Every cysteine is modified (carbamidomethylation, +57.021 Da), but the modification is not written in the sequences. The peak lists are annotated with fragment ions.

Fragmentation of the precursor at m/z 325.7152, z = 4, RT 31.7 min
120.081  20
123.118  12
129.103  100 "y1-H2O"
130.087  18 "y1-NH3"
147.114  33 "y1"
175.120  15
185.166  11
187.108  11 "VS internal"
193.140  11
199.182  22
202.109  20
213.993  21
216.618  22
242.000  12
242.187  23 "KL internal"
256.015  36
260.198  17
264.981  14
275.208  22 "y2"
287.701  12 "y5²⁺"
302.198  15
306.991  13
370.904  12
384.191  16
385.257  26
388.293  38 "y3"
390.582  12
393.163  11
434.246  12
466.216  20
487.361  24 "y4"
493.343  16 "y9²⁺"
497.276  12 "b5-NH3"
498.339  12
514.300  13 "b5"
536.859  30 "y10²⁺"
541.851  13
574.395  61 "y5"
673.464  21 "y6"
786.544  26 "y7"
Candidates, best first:
1) INSAKLVSVLKK - 99%
Modified residues: none
Calculated mass: 1298.8286 Da
Matched intensity: 53%
Backbone bonds with an ion: 9 of 11
Source protein: Cyclin-D1-binding protein 1 (CCNDBP1, O95273)
Species: Homo sapiens
Observed mass: 1298.832 Da
Order taken from the database: I1-N2, A4-K5

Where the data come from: Sample origin: Homo sapiens. Proteins were cut into peptides with trypsin. Dissociation method: HCD.